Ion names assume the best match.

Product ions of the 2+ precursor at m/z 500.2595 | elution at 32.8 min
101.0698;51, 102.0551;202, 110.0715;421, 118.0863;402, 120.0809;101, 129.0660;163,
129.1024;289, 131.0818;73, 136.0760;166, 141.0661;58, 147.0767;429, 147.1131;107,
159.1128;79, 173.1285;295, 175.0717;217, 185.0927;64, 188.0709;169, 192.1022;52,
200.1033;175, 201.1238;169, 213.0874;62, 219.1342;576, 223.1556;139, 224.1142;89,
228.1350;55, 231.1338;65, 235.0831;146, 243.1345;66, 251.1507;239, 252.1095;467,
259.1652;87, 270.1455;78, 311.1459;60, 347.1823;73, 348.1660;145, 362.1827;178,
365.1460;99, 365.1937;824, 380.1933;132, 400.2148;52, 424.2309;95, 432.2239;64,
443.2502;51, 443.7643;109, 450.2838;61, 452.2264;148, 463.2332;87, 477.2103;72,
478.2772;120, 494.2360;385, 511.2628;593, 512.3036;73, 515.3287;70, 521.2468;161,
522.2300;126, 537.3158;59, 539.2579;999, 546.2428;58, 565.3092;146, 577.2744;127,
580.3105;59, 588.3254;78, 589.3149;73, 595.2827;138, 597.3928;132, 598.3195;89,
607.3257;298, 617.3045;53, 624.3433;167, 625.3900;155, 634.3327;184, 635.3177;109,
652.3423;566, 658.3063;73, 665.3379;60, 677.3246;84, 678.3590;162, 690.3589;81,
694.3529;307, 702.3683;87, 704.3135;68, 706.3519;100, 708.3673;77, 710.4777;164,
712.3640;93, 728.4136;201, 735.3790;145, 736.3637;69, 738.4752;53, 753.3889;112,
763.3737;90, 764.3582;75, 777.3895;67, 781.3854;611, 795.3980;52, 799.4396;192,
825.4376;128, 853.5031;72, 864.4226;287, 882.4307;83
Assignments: immonium E = 102.0551 | immonium H = 110.0715 | y1 = 118.0863 | a2 = 147.0767 | b2 = 175.0717 | y2-H2O = 201.1238 | y2 = 219.1342 | b3-H2O = 270.1455 | internal HIE-H2O = 362.1827 | internal INH = 365.1937 | internal HIE = 380.1933 | y4-H2O = 443.2502 | internal SINH = 452.2264 | internal INHI = 478.2772 | internal NHIE = 494.2360 | a5 = 511.2628 | b5-H2O = 521.2468 | b5-NH3 = 522.2300 | b5 = 539.2579 | y5-H2O = 580.3105 | y5 = 598.3195 | a6 = 624.3433 | b6-H2O = 634.3327 | b6-NH3 = 635.3177 | b6 = 652.3423 | y6-H2O = 694.3529 | y6 = 712.3640 | a7 = 753.3889 | b7-H2O = 763.3737 | b7-NH3 = 764.3582 | b7 = 781.3854 | b8-H2O = 864.4226 | b8 = 882.4307
Candidate peptides:
1) SSINHIETV (99%)
Chemical formula: C42H70N12O16
Error: +1.2 ppm
Matched intensity: 54%
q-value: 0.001
Protein match: Triple functional domain protein (TRIO, O75962)
Protein positions: 752-760
Precursor neutral mass: 998.504 Da

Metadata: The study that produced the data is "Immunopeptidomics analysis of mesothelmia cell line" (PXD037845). Organism of origin: Homo sapiens. Sample preparation did not include digestion with a protease. Tandem mass spectra were obtained on Orbitrap Fusion.